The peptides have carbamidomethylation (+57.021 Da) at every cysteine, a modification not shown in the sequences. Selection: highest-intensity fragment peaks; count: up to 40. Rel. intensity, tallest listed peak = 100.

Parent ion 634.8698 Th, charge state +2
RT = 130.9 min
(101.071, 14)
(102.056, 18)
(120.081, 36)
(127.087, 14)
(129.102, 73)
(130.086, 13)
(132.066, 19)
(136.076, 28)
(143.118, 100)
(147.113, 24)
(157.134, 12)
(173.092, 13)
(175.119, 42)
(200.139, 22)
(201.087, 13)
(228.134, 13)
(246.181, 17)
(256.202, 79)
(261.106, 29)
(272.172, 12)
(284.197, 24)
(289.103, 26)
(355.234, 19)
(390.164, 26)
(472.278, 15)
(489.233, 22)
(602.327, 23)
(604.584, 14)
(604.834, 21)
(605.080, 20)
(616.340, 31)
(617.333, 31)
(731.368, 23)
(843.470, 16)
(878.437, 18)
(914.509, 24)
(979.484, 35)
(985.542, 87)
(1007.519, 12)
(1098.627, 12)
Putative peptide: KALAEYYAVLK [60%]; or something unlisted [40%]
Measured neutral mass: 1267.725 Da
What each peak is: immonium E at 102.056; y1-H2O at 129.102; y1-NH3 at 130.086; immonium Y at 136.076; y1 at 147.113; b2 at 200.139

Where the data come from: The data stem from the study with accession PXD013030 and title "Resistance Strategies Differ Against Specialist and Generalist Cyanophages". Conditions of this sample: organism: Synechococcus; treatment: cyanophage infection. The peptides come from proteins digested with trypsin. These are HCD spectra acquired on Q Exactive.